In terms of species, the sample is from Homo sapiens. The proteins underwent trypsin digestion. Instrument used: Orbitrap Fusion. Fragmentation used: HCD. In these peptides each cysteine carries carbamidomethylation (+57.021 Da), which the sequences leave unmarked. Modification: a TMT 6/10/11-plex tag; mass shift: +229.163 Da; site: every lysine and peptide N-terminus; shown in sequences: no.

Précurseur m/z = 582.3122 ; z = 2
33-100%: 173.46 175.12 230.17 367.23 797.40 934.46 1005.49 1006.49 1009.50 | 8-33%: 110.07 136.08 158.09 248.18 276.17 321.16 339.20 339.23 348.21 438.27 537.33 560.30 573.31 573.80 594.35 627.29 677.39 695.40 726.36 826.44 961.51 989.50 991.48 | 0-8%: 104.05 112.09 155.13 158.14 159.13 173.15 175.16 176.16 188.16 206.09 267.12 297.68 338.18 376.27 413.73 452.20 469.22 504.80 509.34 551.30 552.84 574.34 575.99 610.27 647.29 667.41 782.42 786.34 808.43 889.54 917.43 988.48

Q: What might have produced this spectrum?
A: HAVGTMYR - 99%

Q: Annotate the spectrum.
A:
230.17 intact tag
797.40 y7
175.12 y1
367.23 b1
695.40 b5
726.36 y6
826.44 b6
438.27 b2
321.16 y2-NH3
989.50 b7
136.08 imm Y
537.33 b3
627.29 y5
339.20 b5-H2O++
573.80 precursor-NH3++
339.23 a1
348.21 b5++
677.39 b5-H2O
573.31 precursor-H2O++
594.35 b4
158.09 y1-NH3
110.07 imm H
961.51 a7
104.05 imm M
808.43 b6-H2O
297.68 b4++
469.22 y3
338.18 y2
112.09 imm R-NH3
610.27 y5-NH3
667.41 a5
452.20 y3-NH3
413.73 b6++
509.34 a3

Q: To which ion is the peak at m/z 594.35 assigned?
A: Ion b4 is the peak at m/z 594.35: the first 4 residues (HAVG), charge 1+.

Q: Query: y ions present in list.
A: y1, y2, y3, y5, y6 and y7.